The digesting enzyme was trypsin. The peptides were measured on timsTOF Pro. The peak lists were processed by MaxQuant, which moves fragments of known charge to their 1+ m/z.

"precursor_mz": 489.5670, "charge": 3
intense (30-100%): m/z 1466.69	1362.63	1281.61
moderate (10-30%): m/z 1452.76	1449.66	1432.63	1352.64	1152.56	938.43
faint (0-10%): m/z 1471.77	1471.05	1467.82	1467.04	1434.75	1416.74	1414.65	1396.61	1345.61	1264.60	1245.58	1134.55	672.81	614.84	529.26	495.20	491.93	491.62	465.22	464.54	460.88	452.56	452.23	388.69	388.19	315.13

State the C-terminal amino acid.
Arginine, symbol R.

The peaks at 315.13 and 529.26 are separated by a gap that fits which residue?
The gap equals 214.13 and corresponds to lysine (K) with hydroxyisobutyrylation, which has a residue mass of 214.13.

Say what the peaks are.
388.19 = y6++; 938.43 = y7 +Y; 1152.56 = y8 +K[+86.0368]; 1281.61 = y9 +E; 1352.64 = y10 +A; 315.13 = b3 +NAE; 529.26 = b4 +K[+86.0368]; 1134.55 = y8-H2O; 1264.60 = y9-NH3; 1466.69 = prec

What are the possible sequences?
#1 NAEK[+86.0368]YAEEDRR (highly likely, 90%)

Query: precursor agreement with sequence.
We calculate m/z 489.5672, so the error is -0.4 ppm.

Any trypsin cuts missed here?
Missed cleavages: 1; C-terminal to R10.

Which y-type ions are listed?
y6, y7, y8, y9 and y10.

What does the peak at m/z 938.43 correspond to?
Peak m/z 938.43 -> y7: the last 7 residues (YAEEDRR), charge 1+.